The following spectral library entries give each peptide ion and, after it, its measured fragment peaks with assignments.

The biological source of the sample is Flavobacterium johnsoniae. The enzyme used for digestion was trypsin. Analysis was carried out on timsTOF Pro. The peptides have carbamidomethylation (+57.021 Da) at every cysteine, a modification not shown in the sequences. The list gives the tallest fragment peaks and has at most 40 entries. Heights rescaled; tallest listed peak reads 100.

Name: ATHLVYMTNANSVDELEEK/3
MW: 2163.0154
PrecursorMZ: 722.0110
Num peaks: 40
405.200 35 y3
445.246 14
478.730 14
490.179 12
507.247 15 b9-H2O(2+)
507.967 13
516.756 12
518.279 21 y4
522.302 32 b5
522.745 13 y9-H2O(2+)
543.411 11
555.134 11
596.169 17
600.938 14
634.773 17
647.319 39 y5
685.371 48 b6
705.661 15
708.832 11
710.667 22
720.018 13
723.660 43
731.818 13 y13-NH3(2+)
754.036 20
762.353 90 y6
772.303 17
816.417 26 b7
843.362 12
861.421 61 y7
880.429 11 b16(2+)
904.092 11
917.457 26 b8
948.440 31 y8
1000.920 11
1062.490 39 y9
1099.488 11
1102.509 11
1116.486 13 y10-NH3
1247.570 12 y11
2146.022 100
Reliability: very strong, 99%

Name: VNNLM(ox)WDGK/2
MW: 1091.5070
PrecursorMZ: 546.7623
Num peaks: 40
293.149 8
328.162 8 b3
375.172 8 int. NLM(ox)
397.221 6
450.621 6
470.212 7
498.246 6
505.243 19 y4
517.202 6
529.737 9
533.236 12
538.748 18
555.248 6
561.269 6
583.299 6
588.283 20 b5
652.284 55 y5
662.263 6
663.264 9
701.357 13
716.296 6
740.328 6
765.360 42 y6
772.338 10
775.349 13
816.416 8
862.380 7 y7-NH3
879.408 76 y7
881.431 18
891.374 41
895.364 8
929.445 11 y8-CH4SO
943.364 26
958.400 11
976.392 20
993.440 100 y8
1004.431 22
1008.436 7
1074.488 9
1093.576 17
Reliability: very strong, 99%

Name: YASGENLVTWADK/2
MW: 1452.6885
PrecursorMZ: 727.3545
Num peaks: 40
207.116 16 a2
235.109 16 b2
262.155 15
322.138 20 b3
333.183 17
361.154 22 b4-H2O
443.167 11
463.965 11
484.207 17
519.255 75 y4
583.276 20
605.230 18
620.306 100 y5
622.304 14
667.274 22
668.325 17
690.314 11
701.352 17
705.333 14
718.372 81
721.362 14
735.345 10
736.369 23
737.355 78
796.399 11
832.459 40 y7
912.441 14
923.453 11
935.438 20
946.503 26 y8
948.490 12
958.472 12
1057.537 15 y9-H2O
1099.511 18
1132.569 22 y10
1201.587 30 y11-H2O
1219.600 61 y11
1392.585 18
1454.738 31
1650.857 17
Reliability: very strong, 99%

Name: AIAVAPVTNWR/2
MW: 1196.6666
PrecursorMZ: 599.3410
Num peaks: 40
199.410 3
256.169 14 b3
313.188 7
317.218 3
335.150 5
355.232 8 b4
357.243 4
379.200 4
387.150 4
431.211 3
438.280 4
524.183 3
524.326 5
550.242 4
556.810 8
558.324 3
590.838 6 p-NH3(2+)
595.346 6
651.351 8
655.392 4
675.367 5 y5
711.346 3
711.451 11
713.422 6
747.398 3
752.428 4
772.412 100 y6
790.427 4
821.456 18
843.458 53 y7
853.505 4
900.387 4
939.397 4
942.522 10 y8
967.486 5
982.539 6
984.508 10
997.541 4
1013.559 24 y9
1121.598 6
Reliability: very strong, 99%